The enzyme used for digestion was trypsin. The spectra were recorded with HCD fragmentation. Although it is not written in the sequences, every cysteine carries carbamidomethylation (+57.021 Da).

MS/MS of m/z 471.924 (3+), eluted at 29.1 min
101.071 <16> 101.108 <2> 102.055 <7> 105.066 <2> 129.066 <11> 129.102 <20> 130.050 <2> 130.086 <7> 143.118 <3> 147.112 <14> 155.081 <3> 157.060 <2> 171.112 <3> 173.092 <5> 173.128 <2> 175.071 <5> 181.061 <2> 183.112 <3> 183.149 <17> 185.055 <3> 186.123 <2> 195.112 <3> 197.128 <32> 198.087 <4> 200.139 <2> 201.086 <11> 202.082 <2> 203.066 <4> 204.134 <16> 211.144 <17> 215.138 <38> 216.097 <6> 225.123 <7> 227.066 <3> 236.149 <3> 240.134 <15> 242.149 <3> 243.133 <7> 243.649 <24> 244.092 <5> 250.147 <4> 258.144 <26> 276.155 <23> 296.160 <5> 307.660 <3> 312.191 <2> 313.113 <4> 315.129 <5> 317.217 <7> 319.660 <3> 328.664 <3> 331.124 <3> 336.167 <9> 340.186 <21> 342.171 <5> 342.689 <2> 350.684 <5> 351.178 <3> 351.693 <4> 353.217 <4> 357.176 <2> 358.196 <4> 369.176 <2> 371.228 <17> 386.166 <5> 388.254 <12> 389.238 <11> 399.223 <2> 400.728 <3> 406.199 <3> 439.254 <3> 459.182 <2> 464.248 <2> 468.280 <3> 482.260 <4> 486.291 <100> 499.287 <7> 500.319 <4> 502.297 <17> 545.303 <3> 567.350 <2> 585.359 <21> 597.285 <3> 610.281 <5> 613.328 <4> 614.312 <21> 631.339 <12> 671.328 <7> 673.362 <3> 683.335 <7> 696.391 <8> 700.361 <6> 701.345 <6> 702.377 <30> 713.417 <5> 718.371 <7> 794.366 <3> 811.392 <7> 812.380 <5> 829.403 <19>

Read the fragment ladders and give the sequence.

At charge 3+, a precursor m/z of 471.924 gives a neutral mass of 1412.750 Da.

y series, read from the C-terminus, beginning at water plus a proton (19.018):
y1 147.112: +128.094 = K
y2 276.155: +129.043 = E
y3 389.238: +113.083 = L/I
y4 486.291: +97.053 = P
y5 585.359: +99.068 = V
y6 713.417: +128.058 = Q
Delta (MH+ - last y): 700.34 = an open gap

b series, reading in from the N-terminus, initial value a proton (1.007):
b2 258.144: +257.137 = a gap consistent with E + K, or R + T
b3 371.228: +113.084 = L/I
b4 499.287: +128.059 = Q
b5 614.312: +115.025 = D
b6 701.345: +87.033 = S
b7 829.403: +128.058 = Q

The steps fix [257.137]LQDSQVPLEK, where a mass stands for residues that they leave open. Each L may be isoleucine.

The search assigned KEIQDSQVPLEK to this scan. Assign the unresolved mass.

Gap 257.137 -> KE (257.138)
Total: 1412.751 Da calculated, 1412.750 Da from the precursor.

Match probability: 0.99
Explained peaks: 101.071 is imm Q, 101.108 is a1, 102.055 is imm E, 129.102 is y1-H2O, 130.086 is y1-NH3, 147.112 is y1, 175.071 is internal DS-CO, 183.149 is internal PL-CO, 185.055 is internal DS-H2O, 197.128 is internal VP, 198.087 is internal SQ-H2O, 203.066 is internal DS, 211.144 is internal PL, 215.138 is internal EI-CO, 216.097 is internal SQ, 225.123 is internal EI-H2O, 240.134 is b2-H2O, 242.149 is internal IQ, 243.133 is internal EI, 243.649 is y4++, 244.092 is internal QD, 250.147 is b4++, 258.144 is b2, 276.155 is y2, 307.660 is b5++, 313.113 is internal QDS-H2O, 331.124 is internal QDS, 340.186 is internal PLE, 342.171 is b6-H2O++, 351.178 is b6++, 353.217 is b3-H2O, 357.176 is internal IQD, 371.228 is b3, 389.238 is y3, 400.728 is y7++, 406.199 is b7-H2O++, 439.254 is internal VPLE, 459.182 is internal QDSQ, 468.280 is y4-H2O, 482.260 is b4-NH3, 486.291 is y4, 499.287 is b4, 567.350 is y5-H2O, 585.359 is y5, 597.285 is b5-NH3, 614.312 is b5, 683.335 is b6-H2O, 696.391 is y6-NH3, 701.345 is b6, 713.417 is y6, 811.392 is b7-H2O, 812.380 is b7-NH3, 829.403 is b7